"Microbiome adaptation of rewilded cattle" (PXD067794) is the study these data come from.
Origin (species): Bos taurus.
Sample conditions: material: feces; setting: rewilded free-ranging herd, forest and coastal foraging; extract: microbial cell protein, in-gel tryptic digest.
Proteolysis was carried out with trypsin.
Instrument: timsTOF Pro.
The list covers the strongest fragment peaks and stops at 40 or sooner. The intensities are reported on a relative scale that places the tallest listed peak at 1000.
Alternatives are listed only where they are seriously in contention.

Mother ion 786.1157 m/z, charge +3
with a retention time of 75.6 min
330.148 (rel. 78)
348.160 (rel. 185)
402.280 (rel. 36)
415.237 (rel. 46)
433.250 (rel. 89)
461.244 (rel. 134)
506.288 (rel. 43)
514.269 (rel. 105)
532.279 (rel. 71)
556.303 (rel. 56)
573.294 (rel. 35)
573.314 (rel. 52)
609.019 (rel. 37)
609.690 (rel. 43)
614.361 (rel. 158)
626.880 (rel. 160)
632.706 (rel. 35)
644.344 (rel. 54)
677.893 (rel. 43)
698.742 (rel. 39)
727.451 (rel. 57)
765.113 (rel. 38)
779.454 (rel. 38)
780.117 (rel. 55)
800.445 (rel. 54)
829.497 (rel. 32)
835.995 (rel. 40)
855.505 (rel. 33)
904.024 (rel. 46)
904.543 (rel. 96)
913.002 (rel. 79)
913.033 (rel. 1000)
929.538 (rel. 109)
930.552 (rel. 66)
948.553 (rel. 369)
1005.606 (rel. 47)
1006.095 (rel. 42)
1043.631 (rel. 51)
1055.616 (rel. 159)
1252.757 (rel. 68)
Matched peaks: 913.03 = y17++; 948.55 = y18++; 348.16 = b3; 626.88 = y11++; 1055.62 = y20++; 614.36 = y5; 461.24 = b4; 929.54 = y8; 514.27 = b5-H2O; 433.25 = a4; 330.15 = b3-H2O; 532.28 = b5; 1252.76 = y11; 727.45 = y6; 780.12 = precursor-H2O+++; 415.24 = int. PGLF; 904.02 = y17-H2O++; 836.00 = y15++; 779.45 = y14++; 402.28 = y3; 855.51 = y16-H2O++
Peptide: VM[Oxidation]TIAPGLFGTPLLTTLPDKVR
Probability: 0.99
Modifications: oxidation on M2 | Molecular formula: C108H182N26O30S | Monoisotopic mass: 2355.3236 Da | Share of listed intensity explained: 76% | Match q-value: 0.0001 | Species: Bos taurus | Precursor neutral mass: 2355.325 Da | Stretches of unproven order: V1-M2, P6-G7, F9-T11, P12-L14, P18-D19, K20-R22